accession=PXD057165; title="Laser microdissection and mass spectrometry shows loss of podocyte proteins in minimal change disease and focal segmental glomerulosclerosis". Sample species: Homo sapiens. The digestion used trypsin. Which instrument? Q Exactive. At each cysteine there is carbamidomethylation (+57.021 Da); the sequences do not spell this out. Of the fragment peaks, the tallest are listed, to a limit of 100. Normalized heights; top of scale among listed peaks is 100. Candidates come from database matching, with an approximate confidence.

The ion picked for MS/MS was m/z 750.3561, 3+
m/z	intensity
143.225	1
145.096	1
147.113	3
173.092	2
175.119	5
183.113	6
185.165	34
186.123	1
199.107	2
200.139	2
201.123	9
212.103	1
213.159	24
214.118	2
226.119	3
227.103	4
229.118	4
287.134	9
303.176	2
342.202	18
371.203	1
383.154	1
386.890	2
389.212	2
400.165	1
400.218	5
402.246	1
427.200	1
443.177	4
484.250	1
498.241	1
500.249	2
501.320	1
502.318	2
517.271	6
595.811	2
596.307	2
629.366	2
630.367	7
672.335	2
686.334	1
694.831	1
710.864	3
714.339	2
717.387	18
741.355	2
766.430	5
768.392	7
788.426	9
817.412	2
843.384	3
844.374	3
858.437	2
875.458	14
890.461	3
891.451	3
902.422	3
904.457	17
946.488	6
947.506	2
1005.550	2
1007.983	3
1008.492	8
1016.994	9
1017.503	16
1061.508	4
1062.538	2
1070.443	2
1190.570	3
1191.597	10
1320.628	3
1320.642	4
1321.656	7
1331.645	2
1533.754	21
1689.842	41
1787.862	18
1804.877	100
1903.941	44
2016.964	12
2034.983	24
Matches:
  TANLTGTDSPETDASASLQQNK | 0.99
Elemental formula: C90H149N27O40; Calculated mass: 2248.0455 Da; Error: +0.4 ppm; Cleavages seen: 12 of 21; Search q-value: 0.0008; Protein: Partitioning defective 3 homolog B (PARD3B, Q8TEW8); Position in protein: 330-351
Annotation: 717.387 -> y6 | 875.458 -> y8 | 788.426 -> y7 | 287.134 -> b3 | 946.488 -> y9 | 517.271 -> y4 | 400.218 -> b4 | 1061.508 -> y10 | 844.374 -> b9-NH3 | 843.384 -> b9-H2O | 147.113 -> y1 | 500.249 -> y4-NH3 | 173.092 -> b2 | 389.212 -> y3 | 858.437 -> y8-NH3 | 694.831 -> y13++ | 145.096 -> a2 | 371.203 -> y3-H2O